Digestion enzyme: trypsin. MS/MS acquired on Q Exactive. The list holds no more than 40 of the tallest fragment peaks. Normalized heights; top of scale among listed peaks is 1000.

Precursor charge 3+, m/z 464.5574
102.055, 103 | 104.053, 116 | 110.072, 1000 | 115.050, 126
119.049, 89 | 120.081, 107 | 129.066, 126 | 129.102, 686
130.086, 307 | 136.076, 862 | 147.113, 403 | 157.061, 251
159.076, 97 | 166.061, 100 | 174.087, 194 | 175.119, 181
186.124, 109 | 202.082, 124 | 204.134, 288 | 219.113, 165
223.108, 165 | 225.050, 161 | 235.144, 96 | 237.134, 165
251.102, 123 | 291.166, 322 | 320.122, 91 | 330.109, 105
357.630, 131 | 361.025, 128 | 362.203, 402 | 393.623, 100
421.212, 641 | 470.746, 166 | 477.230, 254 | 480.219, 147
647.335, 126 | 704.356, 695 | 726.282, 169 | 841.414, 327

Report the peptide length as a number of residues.
14 amino acid residues.

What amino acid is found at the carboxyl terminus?
K (lysine).

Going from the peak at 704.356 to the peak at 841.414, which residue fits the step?
The separation is 137.058, consistent with histidine (H) at residue mass 137.059.

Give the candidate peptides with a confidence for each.
1. NSSYVHGGLDASGK [firm]

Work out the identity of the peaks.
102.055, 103 unknown | 104.053, 116 unknown | 110.072, 1000 immonium H | 115.050, 126 GG internal
119.049, 89 unknown | 120.081, 107 unknown | 129.066, 126 unknown | 129.102, 686 y1-H2O
130.086, 307 y1-NH3 | 136.076, 862 immonium Y | 147.113, 403 y1 | 157.061, 251 unknown
159.076, 97 AS internal | 166.061, 100 unknown | 174.087, 194 a2 | 175.119, 181 unknown
186.124, 109 y2-H2O | 202.082, 124 b2 | 204.134, 288 y2 | 219.113, 165 unknown
223.108, 165 SY-CO internal | 225.050, 161 unknown | 235.144, 96 unknown | 237.134, 165 VH internal
251.102, 123 SY internal | 291.166, 322 y3 | 320.122, 91 unknown | 330.109, 105 unknown
357.630, 131 unknown | 361.025, 128 unknown | 362.203, 402 y4 | 393.623, 100 unknown
421.212, 641 y9(2+) | 470.746, 166 y10(2+) | 477.230, 254 y5 | 480.219, 147 unknown
647.335, 126 y7 | 704.356, 695 y8 | 726.282, 169 unknown | 841.414, 327 y9

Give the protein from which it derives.
G3BP stress granule assembly factor 2b (G3BP2, A0A671WR87), residues 37 to 50.

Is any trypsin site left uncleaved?
None present.

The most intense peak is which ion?
m/z 110.072 corresponds to immonium H, i.e. the immonium ion of histidine.